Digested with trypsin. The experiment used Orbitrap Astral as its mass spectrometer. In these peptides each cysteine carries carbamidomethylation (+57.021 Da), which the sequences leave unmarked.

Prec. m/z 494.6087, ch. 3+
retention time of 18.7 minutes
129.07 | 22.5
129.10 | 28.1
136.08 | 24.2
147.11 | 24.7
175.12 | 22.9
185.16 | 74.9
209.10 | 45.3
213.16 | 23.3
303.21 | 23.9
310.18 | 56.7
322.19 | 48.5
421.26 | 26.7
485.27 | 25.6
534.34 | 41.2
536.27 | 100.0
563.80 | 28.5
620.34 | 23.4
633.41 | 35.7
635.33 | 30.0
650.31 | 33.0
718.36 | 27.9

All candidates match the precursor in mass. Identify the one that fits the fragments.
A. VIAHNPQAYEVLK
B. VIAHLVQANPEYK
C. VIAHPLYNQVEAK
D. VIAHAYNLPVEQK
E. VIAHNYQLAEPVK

The answer is VIAHLVQANPEYK, option B. Count of matched b and y ions: 4 for A, 9 for B, 4 for C, 4 for D and 4 for E.

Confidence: 0.99
Ion assignments: [(129.10, "y1-H2O"), (136.08, "immonium Y"), (147.11, "y1"), (185.16, "a2"), (209.10, "internal AH"), (213.16, "b2"), (310.18, "y2"), (322.19, "internal IAH"), (421.26, "b4"), (534.34, "b5"), (536.27, "y4"), (633.41, "b6"), (635.33, "y11++"), (650.31, "y5")]